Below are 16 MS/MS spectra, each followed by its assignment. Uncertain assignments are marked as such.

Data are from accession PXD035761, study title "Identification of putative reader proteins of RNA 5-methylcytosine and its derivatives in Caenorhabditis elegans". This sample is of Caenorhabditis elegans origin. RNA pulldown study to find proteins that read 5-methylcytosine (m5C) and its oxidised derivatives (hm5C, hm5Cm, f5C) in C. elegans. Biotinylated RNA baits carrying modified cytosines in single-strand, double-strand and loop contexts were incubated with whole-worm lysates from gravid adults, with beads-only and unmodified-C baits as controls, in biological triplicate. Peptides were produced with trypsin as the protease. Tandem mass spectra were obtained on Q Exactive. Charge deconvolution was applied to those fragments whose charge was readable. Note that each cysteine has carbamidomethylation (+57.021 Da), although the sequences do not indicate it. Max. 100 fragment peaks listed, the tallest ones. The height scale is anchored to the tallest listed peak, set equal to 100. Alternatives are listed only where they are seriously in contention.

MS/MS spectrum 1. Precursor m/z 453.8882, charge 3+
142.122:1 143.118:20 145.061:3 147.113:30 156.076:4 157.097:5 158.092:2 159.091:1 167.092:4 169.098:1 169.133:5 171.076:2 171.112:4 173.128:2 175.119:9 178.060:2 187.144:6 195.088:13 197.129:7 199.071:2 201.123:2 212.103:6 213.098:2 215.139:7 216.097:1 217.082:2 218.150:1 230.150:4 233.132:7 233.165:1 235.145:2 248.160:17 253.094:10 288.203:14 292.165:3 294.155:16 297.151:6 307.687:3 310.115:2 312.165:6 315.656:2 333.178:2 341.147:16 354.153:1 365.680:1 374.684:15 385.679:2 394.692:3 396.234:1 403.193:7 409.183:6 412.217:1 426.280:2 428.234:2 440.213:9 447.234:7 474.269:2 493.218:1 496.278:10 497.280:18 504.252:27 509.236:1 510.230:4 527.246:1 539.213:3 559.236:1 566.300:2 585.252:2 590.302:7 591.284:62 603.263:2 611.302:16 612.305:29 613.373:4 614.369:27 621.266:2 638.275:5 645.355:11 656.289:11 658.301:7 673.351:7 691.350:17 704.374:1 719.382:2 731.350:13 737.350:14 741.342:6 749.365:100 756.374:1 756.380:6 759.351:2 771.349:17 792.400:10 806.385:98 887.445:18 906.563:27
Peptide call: PNEVSEISGANSR
Posterior probability: 0.99
Modified residues: none; Chemical formula: C54H90N18O23; Calculated monoisotopic mass: 1358.6426 Da; Backbone bonds with an ion: 9 of 12; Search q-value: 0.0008; Species: Caenorhabditis elegans
Peak assignments: 175.119 y1; 447.234 y4; 504.252 y5; 591.284 y6; 704.374 y7; 212.103 b2; 341.147 b3; 440.213 b4; 527.246 b5; 656.289 b6; 158.092 y1-NH3; 509.236 b5-H2O; 638.275 b6-H2O; 412.217 a4

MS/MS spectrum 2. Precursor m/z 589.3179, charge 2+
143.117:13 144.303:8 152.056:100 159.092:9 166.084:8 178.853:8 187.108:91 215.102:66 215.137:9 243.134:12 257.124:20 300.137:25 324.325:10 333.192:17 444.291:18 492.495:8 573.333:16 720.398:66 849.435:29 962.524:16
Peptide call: DVLEFEGVLR isolated at M+1
Posterior probability: 0.99
Modified residues: none; Chemical formula: C53H85N13O17; Calculated monoisotopic mass: 1175.6186 Da; Backbone bonds with an ion: 5 of 9; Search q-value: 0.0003; Species: Caenorhabditis elegans
Peak assignments: 444.291 y4; 573.333 y5; 720.398 y6; 849.435 y7; 962.524 y8; 215.102 b2; 187.108 a2; 215.137 int LE-CO; 243.134 int LE

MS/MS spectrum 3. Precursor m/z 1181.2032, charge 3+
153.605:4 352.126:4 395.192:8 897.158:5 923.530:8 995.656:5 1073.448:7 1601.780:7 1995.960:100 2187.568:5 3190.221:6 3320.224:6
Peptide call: WFDFNDSSANPTYPPAEPYESSDPYILVYR isolated at M+1
Posterior probability: 0.60
Peak assignments: 923.530 y7; 1601.780 y13; 1995.960 y17; 395.192 int PPAE

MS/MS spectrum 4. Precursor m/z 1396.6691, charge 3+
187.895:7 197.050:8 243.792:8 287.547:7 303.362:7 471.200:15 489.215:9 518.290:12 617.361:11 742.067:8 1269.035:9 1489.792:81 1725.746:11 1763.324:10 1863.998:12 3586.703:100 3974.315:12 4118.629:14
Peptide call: SCIAGLPPVEEHM[+15.9949]TFNPNADEPLYPAEEIYGIVGSNLK
Posterior probability: 0.35
Other possibilities: SCIAGLP[+15.9949]PVEEHMTFNPNADEPLYPAEEIYGIVGSNLK [0.05]; SCIAGLPP[+15.9949]VEEHMTFNPNADEPLYPAEEIYGIVGSNLK [0.05]; SCIAGLPPVEEHMTFNP[+15.9949]NADEPLYPAEEIYGIVGSNLK [0.05]
The fragments leave the site open.
Peak assignments (top candidate): 518.290 y5; 617.361 y6; 1489.792 y14; 3586.703 y32; 489.215 b5; 471.200 b5-H2O

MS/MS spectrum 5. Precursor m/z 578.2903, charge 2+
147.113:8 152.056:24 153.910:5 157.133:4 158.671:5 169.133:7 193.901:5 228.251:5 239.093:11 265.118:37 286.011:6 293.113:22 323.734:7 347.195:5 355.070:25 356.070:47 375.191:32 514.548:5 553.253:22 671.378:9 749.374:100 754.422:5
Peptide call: EYLPVFACR isolated at M+1
Posterior probability: 0.95
Modified residues: only the fixed ones; Chemical formula: C53H79N13O14S; Calculated monoisotopic mass: 1153.5590 Da; Backbone bonds with an ion: 4 of 8; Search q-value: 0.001; Species: Caenorhabditis elegans
Peak assignments: 553.253 y4; 375.191 y6^2; 293.113 b2; 749.374 b6; 265.118 a2

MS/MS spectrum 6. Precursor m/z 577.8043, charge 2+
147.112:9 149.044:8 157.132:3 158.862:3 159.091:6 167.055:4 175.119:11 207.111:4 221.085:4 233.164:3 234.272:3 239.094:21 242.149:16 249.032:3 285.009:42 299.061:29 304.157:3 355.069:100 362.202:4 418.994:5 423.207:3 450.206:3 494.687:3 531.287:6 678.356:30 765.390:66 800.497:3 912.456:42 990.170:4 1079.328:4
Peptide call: AGLFSFEQVR isolated at M+1
Posterior probability: 0.99
Modified residues: none; Chemical formula: C53H80N14O15; Calculated monoisotopic mass: 1152.5928 Da; Backbone bonds with an ion: 5 of 9; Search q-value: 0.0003; Species: Caenorhabditis elegans
Peak assignments: 175.119 y1; 531.287 y4; 678.356 y5; 765.390 y6; 912.456 y7; 242.149 b3

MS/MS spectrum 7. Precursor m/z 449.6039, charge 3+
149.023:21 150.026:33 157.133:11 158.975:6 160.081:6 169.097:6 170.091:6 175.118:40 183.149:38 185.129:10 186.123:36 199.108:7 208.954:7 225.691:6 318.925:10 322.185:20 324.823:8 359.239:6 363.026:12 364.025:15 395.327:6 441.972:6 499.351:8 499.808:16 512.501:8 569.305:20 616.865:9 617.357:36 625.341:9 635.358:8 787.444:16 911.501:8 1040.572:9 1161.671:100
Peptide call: LAYSILSGRPIR isolated at M+1
Posterior probability: 0.50
Peak assignments: 175.118 y1; 499.808 y9^2; 1161.671 y10; 616.865 y11^2; 185.129 b2; 787.444 b8-H2O; 1040.572 b10-H2O; 157.133 a2

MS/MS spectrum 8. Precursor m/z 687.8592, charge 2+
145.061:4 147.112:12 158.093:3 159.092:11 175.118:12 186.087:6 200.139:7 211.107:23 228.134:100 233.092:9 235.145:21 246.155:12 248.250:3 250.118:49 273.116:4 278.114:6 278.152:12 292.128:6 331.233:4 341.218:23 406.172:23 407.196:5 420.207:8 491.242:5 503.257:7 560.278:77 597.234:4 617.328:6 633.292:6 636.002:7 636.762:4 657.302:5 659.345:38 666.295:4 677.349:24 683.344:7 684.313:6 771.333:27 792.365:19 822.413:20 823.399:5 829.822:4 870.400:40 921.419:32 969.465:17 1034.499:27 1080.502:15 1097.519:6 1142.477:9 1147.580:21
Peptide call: VQILEN[+0.9840]SVAGSEK
Posterior probability: 0.99
Modified residues: deamidation on N6; Chemical formula: C58H99N15O23; Calculated monoisotopic mass: 1373.7038 Da; Backbone bonds with an ion: 8 of 12; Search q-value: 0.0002; Species: Caenorhabditis elegans
Peak assignments: 147.112 y1; 420.207 y4; 491.242 y5; 677.349 y7; 792.365 y8; 921.419 y9; 1034.499 y10; 1147.580 y11; 228.134 b2; 341.218 b3; 211.107 b2-NH3; 200.139 a2; 145.061 int GS

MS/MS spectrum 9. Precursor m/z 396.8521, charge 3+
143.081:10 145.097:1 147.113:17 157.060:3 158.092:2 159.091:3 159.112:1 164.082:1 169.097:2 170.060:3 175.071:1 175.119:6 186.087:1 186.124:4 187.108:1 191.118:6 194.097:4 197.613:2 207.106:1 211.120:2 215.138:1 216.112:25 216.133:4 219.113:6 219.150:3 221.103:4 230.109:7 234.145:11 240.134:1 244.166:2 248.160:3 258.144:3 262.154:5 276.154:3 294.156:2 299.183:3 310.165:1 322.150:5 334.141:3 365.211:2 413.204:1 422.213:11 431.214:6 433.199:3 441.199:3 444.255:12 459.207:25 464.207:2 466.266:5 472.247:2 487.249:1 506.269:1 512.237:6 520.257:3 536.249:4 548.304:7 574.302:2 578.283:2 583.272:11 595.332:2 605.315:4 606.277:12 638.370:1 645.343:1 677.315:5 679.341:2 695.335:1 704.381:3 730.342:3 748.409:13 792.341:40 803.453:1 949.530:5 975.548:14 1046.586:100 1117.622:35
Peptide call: [+26.0157]-HGTHFADYSK
Posterior probability: 0.90
Modified residues: an acetaldehyde adduct on the N-terminus; Calculated monoisotopic mass: 1187.5360 Da; Backbone bonds with an ion: 9 of 9; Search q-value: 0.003; Species: Caenorhabditis elegans
Peak assignments: 147.113 y1; 234.145 y2; 512.237 y4; 583.272 y5; 730.342 y6; 164.082 b1; 221.103 b2; 322.150 b3; 459.207 b4; 230.109 b4^2; 606.277 b5; 677.315 b6; 792.341 b7; 216.133 y2-H2O; 441.199 b4-H2O; 294.156 a3; 431.214 a4; 578.283 a5; 334.141 int FAD

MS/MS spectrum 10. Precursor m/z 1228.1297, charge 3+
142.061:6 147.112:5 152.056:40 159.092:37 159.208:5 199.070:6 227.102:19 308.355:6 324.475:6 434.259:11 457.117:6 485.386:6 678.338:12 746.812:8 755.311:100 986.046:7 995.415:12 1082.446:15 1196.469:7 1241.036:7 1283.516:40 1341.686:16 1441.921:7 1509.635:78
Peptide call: AAVSDSDSDSDDDDSSNWSSEPESNSSDDEDSVTK isolated at M+1
Posterior probability: 0.60
Peak assignments: 147.112 y1; 434.259 y4; 678.338 y6; 995.415 y9; 1082.446 y10; 1196.469 y11; 1283.516 y12; 1509.635 y14; 755.311 y14^2; 746.812 y14-NH3^2; 227.102 int EP; 159.092 imm W

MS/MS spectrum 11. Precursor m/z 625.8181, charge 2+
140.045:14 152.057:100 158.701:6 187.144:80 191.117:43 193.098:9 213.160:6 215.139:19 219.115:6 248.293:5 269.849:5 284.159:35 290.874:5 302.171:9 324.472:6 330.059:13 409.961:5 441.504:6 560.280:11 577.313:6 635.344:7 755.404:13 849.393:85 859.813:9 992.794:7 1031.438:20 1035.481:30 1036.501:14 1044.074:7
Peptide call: TISVPNSCPFK isolated at M+1
Posterior probability: 0.60
Peak assignments: 849.393 y7; 1035.481 y9; 215.139 b2; 302.171 b3; 284.159 b3-H2O; 187.144 a2

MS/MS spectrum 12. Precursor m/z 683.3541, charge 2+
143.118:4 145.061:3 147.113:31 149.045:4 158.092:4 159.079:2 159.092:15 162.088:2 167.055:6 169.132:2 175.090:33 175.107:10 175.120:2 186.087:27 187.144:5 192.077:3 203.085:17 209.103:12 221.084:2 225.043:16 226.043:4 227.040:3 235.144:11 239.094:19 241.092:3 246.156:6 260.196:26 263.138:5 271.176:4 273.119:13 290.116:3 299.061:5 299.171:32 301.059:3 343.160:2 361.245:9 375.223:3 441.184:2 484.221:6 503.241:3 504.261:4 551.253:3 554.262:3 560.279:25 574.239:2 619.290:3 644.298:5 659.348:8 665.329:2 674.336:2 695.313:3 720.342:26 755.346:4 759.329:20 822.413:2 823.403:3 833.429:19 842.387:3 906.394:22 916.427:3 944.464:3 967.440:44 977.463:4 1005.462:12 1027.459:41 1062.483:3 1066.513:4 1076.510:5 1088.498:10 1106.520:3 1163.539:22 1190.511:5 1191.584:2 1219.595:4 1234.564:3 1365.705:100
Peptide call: RTAAEN[+0.9840]DFVTLK
Posterior probability: 0.90
Modified residues: deamidation on N6; Chemical formula: C59H96N16O21; Calculated monoisotopic mass: 1364.6936 Da; Backbone bonds with an ion: 6 of 11; Species: Homo sapiens
Peak assignments: 147.113 y1; 260.196 y2; 361.245 y3; 644.298 b6; 759.329 b7; 906.394 b8; 1005.462 b9; 503.241 b9^2; 1106.520 b10; 1219.595 b11; 1191.584 y11-H2O; 1088.498 b10-H2O; 977.463 a9; 1365.705 precursor

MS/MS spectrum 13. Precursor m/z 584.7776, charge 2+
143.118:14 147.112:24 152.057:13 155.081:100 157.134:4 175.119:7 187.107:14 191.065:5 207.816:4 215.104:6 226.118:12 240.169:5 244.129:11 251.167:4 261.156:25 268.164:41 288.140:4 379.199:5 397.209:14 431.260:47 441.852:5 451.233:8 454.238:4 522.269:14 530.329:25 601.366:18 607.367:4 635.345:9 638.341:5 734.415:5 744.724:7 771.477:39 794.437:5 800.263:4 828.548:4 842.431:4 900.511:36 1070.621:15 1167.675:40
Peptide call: DVVHALVDEGD
Posterior probability: 0.85
Modified residues: none; Chemical formula: C49H77N13O20; Calculated monoisotopic mass: 1167.5408 Da; Backbone bonds with an ion: 6 of 10; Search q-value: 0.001; Species: Caenorhabditis elegans
Peak assignments: 191.065 y2; 215.104 b2; 451.233 b4; 522.269 b5; 635.345 b6; 734.415 b7; 187.107 a2

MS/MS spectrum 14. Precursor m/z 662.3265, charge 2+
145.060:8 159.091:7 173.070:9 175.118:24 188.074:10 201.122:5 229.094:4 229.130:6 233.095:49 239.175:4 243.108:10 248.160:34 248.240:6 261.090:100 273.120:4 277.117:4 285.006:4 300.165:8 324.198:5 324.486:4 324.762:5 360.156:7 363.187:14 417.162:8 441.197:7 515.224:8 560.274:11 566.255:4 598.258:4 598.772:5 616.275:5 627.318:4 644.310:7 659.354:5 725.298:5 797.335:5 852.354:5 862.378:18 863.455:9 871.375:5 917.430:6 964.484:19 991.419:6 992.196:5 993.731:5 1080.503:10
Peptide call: MEVTSQATIN[+0.9840]TK
Posterior probability: 0.65
Peak assignments: 248.160 y2; 363.187 y3; 863.455 y8; 964.484 y9; 261.090 b2; 360.156 b3; 233.095 a2; 201.122 int VT

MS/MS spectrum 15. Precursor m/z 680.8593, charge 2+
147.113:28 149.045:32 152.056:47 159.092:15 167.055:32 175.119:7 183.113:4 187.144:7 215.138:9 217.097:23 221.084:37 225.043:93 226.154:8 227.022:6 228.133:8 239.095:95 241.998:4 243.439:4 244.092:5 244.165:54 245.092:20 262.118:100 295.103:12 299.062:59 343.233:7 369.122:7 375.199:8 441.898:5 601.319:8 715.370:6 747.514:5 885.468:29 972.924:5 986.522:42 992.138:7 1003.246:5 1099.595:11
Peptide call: FNLTGLNEQ[+0.9840]VPK
Posterior probability: 0.75
Other possibilities: FNLTGLN[+0.9840]EQVPK [0.20]
The fragments leave the site open.
Species: Caenorhabditis elegans
Peak assignments (top candidate): 147.113 y1; 244.165 y2; 343.233 y3; 601.319 y5; 885.468 y8; 986.522 y9; 1099.595 y10; 262.118 b2; 375.199 b3; 226.154 y2-H2O; 245.092 b2-NH3

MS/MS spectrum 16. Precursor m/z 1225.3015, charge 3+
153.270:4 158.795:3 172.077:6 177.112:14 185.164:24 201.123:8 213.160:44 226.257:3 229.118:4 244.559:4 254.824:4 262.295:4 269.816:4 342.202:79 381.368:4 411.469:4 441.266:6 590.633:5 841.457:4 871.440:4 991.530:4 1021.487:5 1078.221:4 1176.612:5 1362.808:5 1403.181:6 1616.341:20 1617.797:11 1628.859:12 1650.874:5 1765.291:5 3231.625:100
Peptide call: IVEVPSGSVVDNLIDIDFMPGLNLIGFPNRDSTK isolated at M+2
Posterior probability: 0.40
Other possibilities: IVEVPSGSVVDN[+0.9840]LIDIDFMPGLNLIGFPNRDSTK isolated at M+1 [0.20]
The 1 Da shift has two readings: isotope or deamidation.
Peak assignments (top candidate): 1021.487 y9; 1628.859 y15; 3231.625 y30; 1616.341 y30^2; 213.160 b2; 342.202 b3; 441.266 b4; 1650.874 b16; 871.440 y16-H2O^2; 185.164 a2; 201.123 int VE-CO; 229.118 int VE